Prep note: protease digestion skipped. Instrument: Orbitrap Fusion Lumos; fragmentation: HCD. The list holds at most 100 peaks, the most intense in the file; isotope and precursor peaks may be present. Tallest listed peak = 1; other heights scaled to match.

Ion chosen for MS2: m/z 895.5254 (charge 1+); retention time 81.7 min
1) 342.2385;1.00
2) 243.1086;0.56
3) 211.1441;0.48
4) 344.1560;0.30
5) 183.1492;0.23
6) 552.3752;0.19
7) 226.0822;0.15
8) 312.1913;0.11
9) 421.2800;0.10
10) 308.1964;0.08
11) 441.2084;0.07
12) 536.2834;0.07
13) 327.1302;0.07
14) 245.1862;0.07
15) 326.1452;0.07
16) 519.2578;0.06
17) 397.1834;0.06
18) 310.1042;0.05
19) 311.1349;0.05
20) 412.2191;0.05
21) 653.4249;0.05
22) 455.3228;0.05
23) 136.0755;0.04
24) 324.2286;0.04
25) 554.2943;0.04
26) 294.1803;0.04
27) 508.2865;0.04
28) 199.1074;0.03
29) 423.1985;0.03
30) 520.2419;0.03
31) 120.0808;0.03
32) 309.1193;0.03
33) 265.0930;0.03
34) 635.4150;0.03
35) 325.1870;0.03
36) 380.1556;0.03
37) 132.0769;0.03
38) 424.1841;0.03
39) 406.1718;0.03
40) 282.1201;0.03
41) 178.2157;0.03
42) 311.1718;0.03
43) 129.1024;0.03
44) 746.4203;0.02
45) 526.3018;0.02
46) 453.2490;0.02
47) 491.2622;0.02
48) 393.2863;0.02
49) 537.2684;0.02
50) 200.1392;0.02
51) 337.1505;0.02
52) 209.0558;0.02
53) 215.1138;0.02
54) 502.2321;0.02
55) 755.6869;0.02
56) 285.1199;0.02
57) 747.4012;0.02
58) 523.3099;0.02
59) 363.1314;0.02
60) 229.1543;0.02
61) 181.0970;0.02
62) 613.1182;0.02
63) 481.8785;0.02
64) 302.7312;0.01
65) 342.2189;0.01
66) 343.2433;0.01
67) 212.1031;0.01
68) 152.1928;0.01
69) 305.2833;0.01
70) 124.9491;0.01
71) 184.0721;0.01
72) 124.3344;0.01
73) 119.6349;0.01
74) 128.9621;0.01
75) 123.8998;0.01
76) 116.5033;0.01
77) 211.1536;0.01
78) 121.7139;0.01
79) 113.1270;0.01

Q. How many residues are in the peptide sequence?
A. 8 residues long.

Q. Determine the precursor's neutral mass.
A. That works out to 894.518 Da: (m/z − 1.00728) × 1.

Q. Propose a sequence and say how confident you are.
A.
- NQTPLPLI (0.99)

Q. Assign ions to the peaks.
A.
ion	m/z
internal-TP-H2O	181.0970
internal-PL-CO	183.1492
internal-TP	199.1074
internal-PL	211.1441
a(2)	215.1138
b(2)	243.1086
y(2)	245.1862
internal-TPL-H2O	294.1803
internal-PLP	308.1964
internal-TPL	312.1913
y(3)-H2O	324.2286
y(3)	342.2385
y(3) M+1	343.2433
b(3)	344.1560
internal-PLPL	421.2800
b(4)-H2O	423.1985
b(4)-NH3	424.1841
b(4)	441.2084
y(4)	455.3228
a(5)	526.3018
b(5)-H2O	536.2834
b(5)-NH3	537.2684
y(5)	552.3752
b(5)	554.2943
y(6)-H2O	635.4150
y(6)	653.4249
b(7)-H2O	746.4203
b(7)-NH3	747.4012

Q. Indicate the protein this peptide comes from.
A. Transcription initiation factor TFIID subunit 9B (TAF9B, Q9HBM6), residues 100 to 107 (other genes whose proteins hold it: 1).